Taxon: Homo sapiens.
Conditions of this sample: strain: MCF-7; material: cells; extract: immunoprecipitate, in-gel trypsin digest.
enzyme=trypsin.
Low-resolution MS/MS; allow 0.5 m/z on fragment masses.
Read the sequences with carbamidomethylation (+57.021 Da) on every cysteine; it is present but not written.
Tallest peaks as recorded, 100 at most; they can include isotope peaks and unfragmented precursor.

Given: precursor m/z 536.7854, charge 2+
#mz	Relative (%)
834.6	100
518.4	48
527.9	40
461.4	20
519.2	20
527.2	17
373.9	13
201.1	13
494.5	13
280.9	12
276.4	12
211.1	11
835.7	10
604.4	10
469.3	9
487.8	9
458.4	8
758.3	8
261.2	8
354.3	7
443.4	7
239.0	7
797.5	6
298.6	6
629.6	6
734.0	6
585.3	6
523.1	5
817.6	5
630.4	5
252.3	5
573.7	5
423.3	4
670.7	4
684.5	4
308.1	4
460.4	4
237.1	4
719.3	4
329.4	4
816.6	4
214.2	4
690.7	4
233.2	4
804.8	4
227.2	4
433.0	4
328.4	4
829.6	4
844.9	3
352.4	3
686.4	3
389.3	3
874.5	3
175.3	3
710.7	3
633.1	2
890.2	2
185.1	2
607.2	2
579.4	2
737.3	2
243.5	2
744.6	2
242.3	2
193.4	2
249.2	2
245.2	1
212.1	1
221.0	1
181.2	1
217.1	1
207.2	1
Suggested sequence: QEETPVLTR
Confidence in the match: 90%
Other candidates: nothing close
Formula: C45H77N13O17 | Calculated mass: 1071.5560 Da | Bonds covered: 1 of 8 | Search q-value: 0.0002 | Source protein: Chromatin remodeling regulator CECR2 (CECR2, Q9BXF3) | Species: Homo sapiens | Neutral mass: 1071.556 Da | Stretches of unproven order: Q1-E3, T4-R9
Identified fragments:
| m/z | ion |
|---|---|
| 527.9 | parent-H2O^2+ |
| 686.4 | y(6) |